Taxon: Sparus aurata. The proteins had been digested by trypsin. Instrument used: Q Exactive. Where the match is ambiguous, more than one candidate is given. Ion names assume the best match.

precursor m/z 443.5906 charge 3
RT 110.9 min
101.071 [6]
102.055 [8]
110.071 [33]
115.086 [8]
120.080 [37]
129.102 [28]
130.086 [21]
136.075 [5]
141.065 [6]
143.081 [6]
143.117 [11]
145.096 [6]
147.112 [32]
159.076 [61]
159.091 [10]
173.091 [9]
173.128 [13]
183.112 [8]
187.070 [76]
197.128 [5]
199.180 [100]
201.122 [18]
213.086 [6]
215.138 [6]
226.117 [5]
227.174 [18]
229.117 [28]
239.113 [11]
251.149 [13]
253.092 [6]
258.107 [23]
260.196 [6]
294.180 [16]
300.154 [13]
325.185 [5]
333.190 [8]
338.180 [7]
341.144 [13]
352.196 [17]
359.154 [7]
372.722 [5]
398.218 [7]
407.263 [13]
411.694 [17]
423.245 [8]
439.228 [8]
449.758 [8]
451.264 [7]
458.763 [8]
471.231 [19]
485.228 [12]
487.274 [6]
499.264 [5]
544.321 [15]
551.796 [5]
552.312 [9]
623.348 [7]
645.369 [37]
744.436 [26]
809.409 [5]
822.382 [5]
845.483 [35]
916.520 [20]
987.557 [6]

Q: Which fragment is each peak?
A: 147.112 (y1 +K) | 294.180 (y2 +F) | 407.263 (y3 +L) | 544.321 (y4 +H) | 645.369 (y5 +T) | 744.436 (y6 +V) | 372.722 (y6(2+)) | 845.483 (y7 +T) | 423.245 (y7(2+)) | 916.520 (y8 +A) | 458.763 (y8(2+)) | 987.557 (y9 +A) | 551.796 (y10(2+) +D) | 227.174 (b2 +LL) | 129.102 (y1-H2O) | 130.086 (y1-NH3) | 449.758 (y8-H2O(2+)) | 199.180 (a2) | 115.086 (int(AA-CO)) | 143.081 (int(AA)) | 145.096 (int(AT-CO)) | 159.076 (int(DA-CO)) | 173.091 (int(AT)) | 173.128 (int(TV-CO)) | 183.112 (int(TV-H2O)) | 187.070 (int(DA)) | 201.122 (int(TV)) | 229.117 (int(LD)) | 239.113 (int(TH)) | 251.149 (int(HL)) | 258.107 (int(DAA)) | 300.154 (int(LDA)) | 338.180 (int(VTH)) | 352.196 (int(THL)) | 359.154 (int(DAAT)) | 398.218 (int(HLF)) | 439.228 (int(TVTH)) | 451.264 (int(VTHL)) | 499.264 (int(THLF)) | 110.071 (Imm-H) | 120.080 (Imm-F)

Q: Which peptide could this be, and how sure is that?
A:
1. LLDAATVTHLFK: 0.99

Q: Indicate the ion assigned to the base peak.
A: It is a2 at m/z 199.180: the first 2 residues (LL), charge 1+, minus CO.